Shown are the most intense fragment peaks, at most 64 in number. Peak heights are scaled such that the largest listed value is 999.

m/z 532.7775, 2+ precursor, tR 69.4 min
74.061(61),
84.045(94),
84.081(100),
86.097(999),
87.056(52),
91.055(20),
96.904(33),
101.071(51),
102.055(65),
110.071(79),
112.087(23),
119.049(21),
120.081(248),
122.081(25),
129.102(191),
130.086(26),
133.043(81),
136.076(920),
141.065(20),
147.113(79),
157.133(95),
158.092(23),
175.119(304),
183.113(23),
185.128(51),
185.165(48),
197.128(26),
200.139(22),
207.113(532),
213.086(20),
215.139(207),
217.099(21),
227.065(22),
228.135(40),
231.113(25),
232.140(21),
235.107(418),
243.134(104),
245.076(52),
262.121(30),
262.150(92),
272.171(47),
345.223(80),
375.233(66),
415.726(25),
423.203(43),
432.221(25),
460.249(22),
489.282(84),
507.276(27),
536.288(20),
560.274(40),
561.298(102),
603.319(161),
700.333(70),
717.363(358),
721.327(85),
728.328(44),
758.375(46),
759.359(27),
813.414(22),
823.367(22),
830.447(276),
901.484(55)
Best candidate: YALNNNLSR (very high, 99%)
Chemical formula: C45H73N15O15
Mass error: -0.6 ppm
Backbone bonds with an ion: 8 of 8
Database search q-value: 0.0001
Precursor neutral mass: 1063.540 Da
Residues the ladder does not order: none
Fragment matches: {"immonium L/I": 86.10, "immonium Y": 136.08, "a2": 207.11, "b2": 235.11, "y6": 717.36, "y1": 175.12, "y7": 830.45, "y5": 603.32, "AL-CO internal": 157.13, "y2": 262.15, "y4": 489.28, "y6-NH3": 700.33, "y3": 375.23, "y8": 901.48, "immonium N": 87.06, "AL internal": 185.13, "LN internal": 228.14, "y7 2+": 415.73, "immonium R-NH3": 112.09, "y1-NH3": 158.09, "LN-CO internal": 200.14, "y7-NH3": 813.41, "b2-H2O": 217.10}

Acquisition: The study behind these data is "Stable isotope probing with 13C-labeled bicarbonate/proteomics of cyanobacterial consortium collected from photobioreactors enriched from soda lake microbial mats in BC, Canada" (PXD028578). Conditions of this sample: organism: cyanobacterial consortium (Candidatus Phormidium alkaliphilum with heterotrophic bacteria); material: cell pellet; treatment: 13C-bicarbonate (2% 13C); setting: stirred photobioreactor, 16:8 h light:dark. The protein sample was treated with trypsin for digestion. Precursors were fragmented using HCD; instrument: Q Exactive.